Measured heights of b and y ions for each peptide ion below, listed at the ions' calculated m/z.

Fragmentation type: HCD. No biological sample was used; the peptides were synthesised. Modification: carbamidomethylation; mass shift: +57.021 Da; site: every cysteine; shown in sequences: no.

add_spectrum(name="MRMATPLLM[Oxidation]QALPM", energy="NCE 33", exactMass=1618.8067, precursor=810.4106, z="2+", mz=[150.058, 247.111, 360.195, 401.209, 457.751, 490.226, 531.269, 591.274, 595.298, 630.817, 687.359, 801.411, 914.495, 1061.530, 1189.589, 1260.626, 1373.710], intensity=[2, 100, 4, 5, 18, 2, 20, 17, 9, 20, 3, 21, 35, 10, 3, 11, 23], annotation=["y1", "y2", "y3", "b7++", "b8++", "b4", "b9++", "b5", "b10++", "b11++", "b12++", "b7", "b8", "b9", "b10", "b11", "b12"])

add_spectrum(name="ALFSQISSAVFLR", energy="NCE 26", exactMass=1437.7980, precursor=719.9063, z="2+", mz=[175.119, 185.128, 288.203, 332.197, 419.229, 435.271, 510.795, 534.340, 547.287, 554.311, 605.377, 627.846, 660.372, 684.388, 692.409, 747.404, 779.441, 834.436, 892.525, 905.473, 1004.541, 1020.584, 1107.616, 1254.684, 1264.694], intensity=[6, 19, 5, 14, 7, 20, 4, 9, 16, 2, 11, 10, 14, 2, 21, 2, 100, 1, 62, 1, 3, 23, 42, 14, 1], annotation=["y1", "b2", "y2", "b3", "b4", "y3", "y9++", "y4", "b5", "y10++", "y5", "y11++", "b6", "y12++", "y6", "b7", "y7", "b8", "y8", "b9", "b10", "y9", "y10", "y11", "b12"])

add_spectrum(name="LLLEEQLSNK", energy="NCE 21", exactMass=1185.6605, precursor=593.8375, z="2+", mz=[147.113, 227.175, 261.156, 340.259, 348.188, 424.211, 461.272, 469.302, 480.753, 537.295, 589.330, 598.345, 718.373, 726.403, 839.487, 847.416, 926.519, 960.500, 1040.562, 1073.584], intensity=[4, 87, 8, 17, 19, 1, 8, 10, 46, 11, 10, 4, 23, 6, 8, 41, 3, 100, 1, 7], annotation=["y1", "b2", "y2", "b3", "y3", "y7++", "y4", "b4", "y8++", "y9++", "y5", "b5", "y6", "b6", "b7", "y7", "b8", "y8", "b9", "y9"])

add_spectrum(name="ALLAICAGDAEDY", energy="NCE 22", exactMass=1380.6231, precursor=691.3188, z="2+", mz=[182.081, 297.108, 298.213, 369.250, 426.151, 482.334, 642.364, 669.236, 713.401, 740.273, 885.450, 900.304, 956.487, 1013.388, 1084.425, 1085.530, 1200.557], intensity=[75, 92, 38, 100, 19, 52, 17, 17, 26, 23, 26, 86, 29, 29, 19, 43, 47], annotation=["y1", "y2", "b3", "b4", "y3", "b5", "b6", "y6", "b7", "y7", "b9", "y8", "b10", "y9", "y10", "b11", "b12"])

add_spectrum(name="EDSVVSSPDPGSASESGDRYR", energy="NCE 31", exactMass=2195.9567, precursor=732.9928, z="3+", mz=[175.119, 245.077, 332.109, 431.177, 494.283, 641.295, 747.334, 790.850, 834.366, 883.901, 933.435, 976.951], intensity=[3, 5, 10, 7, 3, 100, 22, 13, 46, 33, 3, 3], annotation=["y1", "b2", "b3", "b4", "y3", "y12++", "y14++", "y15++", "y16++", "y17++", "y18++", "y19++"])

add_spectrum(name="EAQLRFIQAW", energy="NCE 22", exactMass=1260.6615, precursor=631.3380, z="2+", mz=[201.087, 205.097, 276.134, 329.146, 404.193, 429.745, 442.230, 493.775, 517.277, 529.293, 531.298, 566.817, 598.331, 664.345, 745.399, 820.446, 858.483, 933.531, 986.542, 1057.579, 1061.589], intensity=[4, 79, 100, 8, 33, 2, 3, 34, 4, 59, 8, 2, 11, 5, 9, 10, 56, 13, 98, 78, 7], annotation=["b2", "y1", "y2", "b3", "y3", "b7++", "b4", "b8++", "y4", "b9++", "y8++", "y9++", "b5", "y5", "b6", "y6", "b7", "y7", "b8", "b9", "y8"])

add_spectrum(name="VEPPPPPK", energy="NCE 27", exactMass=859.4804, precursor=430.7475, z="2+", mz=[147.113, 219.639, 229.118, 244.166, 268.166, 316.692, 341.218, 423.224, 438.271, 535.324, 632.377, 761.419], intensity=[2, 1, 26, 3, 9, 100, 7, 1, 36, 17, 47, 1], annotation=["y1", "y4++", "b2", "y2", "y5++", "y6++", "y3", "b4", "y4", "y5", "y6", "y7"])

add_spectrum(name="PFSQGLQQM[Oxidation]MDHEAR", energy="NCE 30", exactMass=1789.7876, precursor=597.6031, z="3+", mz=[175.119, 245.128, 246.156, 256.632, 314.146, 332.160, 375.199, 453.184, 460.219, 512.258, 517.241, 581.242, 627.284, 630.325, 637.784, 666.295, 730.324, 758.325, 773.840, 847.375, 905.360, 1033.419, 1161.478, 1331.583], intensity=[23, 64, 28, 9, 4, 18, 12, 5, 6, 38, 16, 10, 32, 11, 11, 47, 11, 35, 100, 50, 16, 24, 10, 5], annotation=["y1", "b2", "y2", "y4++", "y5++", "b3", "y3", "y7++", "b4", "y4", "b5", "y9++", "y5", "b6", "y10++", "y11++", "y12++", "y6", "y13++", "y14++", "y7", "y8", "y9", "y11"])

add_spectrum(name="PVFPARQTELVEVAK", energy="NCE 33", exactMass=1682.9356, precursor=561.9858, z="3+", mz=[147.113, 197.128, 218.150, 317.218, 334.698, 344.197, 398.727, 441.250, 446.261, 449.251, 513.772, 545.329, 570.314, 619.848, 622.354, 658.413, 670.880, 684.370, 733.904, 744.414, 787.456, 793.949, 888.504, 1016.562, 1026.537, 1139.621, 1238.689, 1243.700, 1340.753, 1367.732], intensity=[19, 56, 25, 13, 1, 9, 4, 1, 8, 1, 5, 3, 7, 2, 3, 3, 69, 4, 1, 100, 1, 32, 1, 1, 3, 2, 1, 1, 1, 2], annotation=["y1", "b2", "y2", "y3", "b6++", "b3", "b7++", "b4", "y4", "b8++", "b9++", "y5", "b10++", "b11++", "y11++", "y6", "y12++", "b12++", "b13++", "y13++", "y7", "y14++", "y8", "y9", "b9", "b10", "b11", "y11", "y12", "b12"])

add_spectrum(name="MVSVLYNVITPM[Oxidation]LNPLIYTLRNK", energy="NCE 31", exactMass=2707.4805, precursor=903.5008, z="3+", mz=[147.113, 231.116, 261.156, 318.148, 417.217, 530.301, 559.340, 631.389, 746.421, 794.452, 794.948, 845.471, 902.013, 906.475, 907.536, 1008.569, 1020.620, 1090.101, 1117.673, 1231.716, 1239.693, 1344.800, 1491.835, 1588.888, 1689.936, 1803.020], intensity=[11, 66, 12, 51, 11, 8, 9, 25, 8, 65, 86, 39, 18, 9, 28, 7, 6, 12, 100, 40, 4, 21, 4, 46, 15, 4], annotation=["y1", "b2", "y2", "b3", "b4", "b5", "y9++", "y5", "y12++", "y6", "y13++", "y14++", "y15++", "b8", "y7", "y17++", "y8", "y18++", "y9", "y10", "y21++", "y11", "y12", "y13", "y14", "y15"])